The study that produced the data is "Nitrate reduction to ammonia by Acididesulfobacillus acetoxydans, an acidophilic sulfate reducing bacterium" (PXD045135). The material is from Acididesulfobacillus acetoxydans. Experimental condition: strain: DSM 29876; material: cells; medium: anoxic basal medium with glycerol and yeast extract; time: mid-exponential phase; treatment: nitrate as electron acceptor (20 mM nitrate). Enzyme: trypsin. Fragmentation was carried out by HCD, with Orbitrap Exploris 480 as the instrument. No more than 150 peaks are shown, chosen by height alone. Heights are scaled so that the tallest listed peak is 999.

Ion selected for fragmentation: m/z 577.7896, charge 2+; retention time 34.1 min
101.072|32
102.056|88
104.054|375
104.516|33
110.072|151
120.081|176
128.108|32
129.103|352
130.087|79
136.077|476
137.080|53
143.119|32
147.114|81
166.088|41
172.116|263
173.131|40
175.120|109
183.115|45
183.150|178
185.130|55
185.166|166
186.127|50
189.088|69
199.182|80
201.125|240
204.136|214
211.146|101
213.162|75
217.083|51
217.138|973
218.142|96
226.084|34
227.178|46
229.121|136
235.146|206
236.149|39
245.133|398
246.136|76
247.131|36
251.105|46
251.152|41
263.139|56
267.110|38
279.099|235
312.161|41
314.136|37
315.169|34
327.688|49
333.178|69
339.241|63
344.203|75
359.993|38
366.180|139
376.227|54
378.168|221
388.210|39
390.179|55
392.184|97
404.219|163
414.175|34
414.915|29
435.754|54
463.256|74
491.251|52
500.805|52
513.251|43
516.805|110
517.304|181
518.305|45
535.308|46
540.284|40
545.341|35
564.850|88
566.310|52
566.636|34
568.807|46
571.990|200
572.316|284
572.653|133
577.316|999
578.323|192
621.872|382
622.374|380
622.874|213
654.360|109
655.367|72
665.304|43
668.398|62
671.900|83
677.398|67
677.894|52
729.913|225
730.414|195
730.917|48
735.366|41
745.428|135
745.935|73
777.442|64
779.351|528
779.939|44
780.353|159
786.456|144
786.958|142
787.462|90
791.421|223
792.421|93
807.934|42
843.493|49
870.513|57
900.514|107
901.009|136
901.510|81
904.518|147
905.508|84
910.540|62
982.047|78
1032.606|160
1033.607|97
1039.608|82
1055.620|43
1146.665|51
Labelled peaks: 166.088 y1 +F, 376.227 y3 +PL, 267.110 b2 +EH, 414.175 b3 +F, 665.304 b6 +PPG, 779.351 b7 +N, 390.179 b7++, 102.056 a1, 110.072 Imm-H, 120.081 Imm-F, 780.353 b7 M+1
Proposed sequence: EHFPPGNPLF, probability 90%
PTMs: none | Formula: C56H75N13O14 | Theoretical neutral mass: 1153.5556 Da | Precursor error: +7.8 ppm | Explained intensity: 9% | Source protein: Riboflavin biosynthesis protein RibD (DEACI_2503, A0A8S0WPC9) | Species: Acididesulfobacillus acetoxydans
Probably mixed in: MLVYDIISEPIKIHHLAEGK, charge 4, m/z 577.32; its peaks: 147.114 y1, 204.136 y2, 245.133 b2, 333.178 y3, 344.203 b3, 404.219 y4, 517.304 y5, 654.360 y6, 791.421 y7, 1032.606 y9